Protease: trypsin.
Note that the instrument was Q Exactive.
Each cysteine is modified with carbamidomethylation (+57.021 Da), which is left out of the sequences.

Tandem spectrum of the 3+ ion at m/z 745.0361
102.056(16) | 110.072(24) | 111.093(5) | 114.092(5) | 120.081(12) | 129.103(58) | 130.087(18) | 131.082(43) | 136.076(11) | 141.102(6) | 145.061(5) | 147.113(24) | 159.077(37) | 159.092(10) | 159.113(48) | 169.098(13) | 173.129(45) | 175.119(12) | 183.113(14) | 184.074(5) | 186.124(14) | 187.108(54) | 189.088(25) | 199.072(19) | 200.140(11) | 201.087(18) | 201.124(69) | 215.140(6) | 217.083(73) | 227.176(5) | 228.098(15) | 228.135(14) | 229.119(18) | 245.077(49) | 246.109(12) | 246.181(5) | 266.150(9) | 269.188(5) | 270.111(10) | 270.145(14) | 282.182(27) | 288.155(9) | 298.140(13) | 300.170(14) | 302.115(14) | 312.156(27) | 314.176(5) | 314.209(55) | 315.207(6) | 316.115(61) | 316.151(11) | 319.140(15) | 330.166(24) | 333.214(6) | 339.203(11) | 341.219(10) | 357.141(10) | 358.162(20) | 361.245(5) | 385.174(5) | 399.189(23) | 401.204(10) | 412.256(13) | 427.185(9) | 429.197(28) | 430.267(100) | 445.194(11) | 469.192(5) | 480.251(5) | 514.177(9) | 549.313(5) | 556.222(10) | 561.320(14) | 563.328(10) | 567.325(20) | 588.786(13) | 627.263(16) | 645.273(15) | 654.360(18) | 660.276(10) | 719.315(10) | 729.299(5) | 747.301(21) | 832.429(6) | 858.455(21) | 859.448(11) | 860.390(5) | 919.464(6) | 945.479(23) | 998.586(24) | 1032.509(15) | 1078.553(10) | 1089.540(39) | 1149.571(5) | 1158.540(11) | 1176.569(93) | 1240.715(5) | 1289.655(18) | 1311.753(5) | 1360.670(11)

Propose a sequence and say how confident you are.
VSLSEIDEAISGSSGFSHPSVK, 99%

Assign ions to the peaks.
[(102.056, "immonium E"), (110.072, "immonium H"), (120.081, "immonium F"), (129.103, "y1-H2O"), (130.087, "y1-NH3"), (147.113, "y1"), (159.113, "a2"), (169.098, "b2-H2O"), (187.108, "b2"), (246.181, "y2"), (270.145, "internal SLS-H2O"), (282.182, "b3-H2O"), (288.155, "internal SLS"), (312.156, "internal LSE-H2O"), (315.207, "y3-H2O"), (316.115, "internal DEA"), (330.166, "internal LSE"), (333.214, "y3"), (358.162, "internal EID"), (401.204, "internal EAIS"), (412.256, "y4-H2O"), (429.197, "internal IDEA"), (430.267, "y4"), (445.194, "internal SEID"), (549.313, "y5-H2O"), (567.325, "y5"), (588.786, "y12^2+"), (654.360, "y6"), (858.455, "y8"), (945.479, "y9"), (1032.509, "y10"), (1089.540, "y11"), (1158.540, "y12-H2O"), (1176.569, "y12"), (1289.655, "y13"), (1360.670, "y14")]

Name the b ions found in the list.
b2.

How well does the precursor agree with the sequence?
The mass error is -2.0 ppm, as the calculated m/z is 745.0376.

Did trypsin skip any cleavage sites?
No missed cleavages.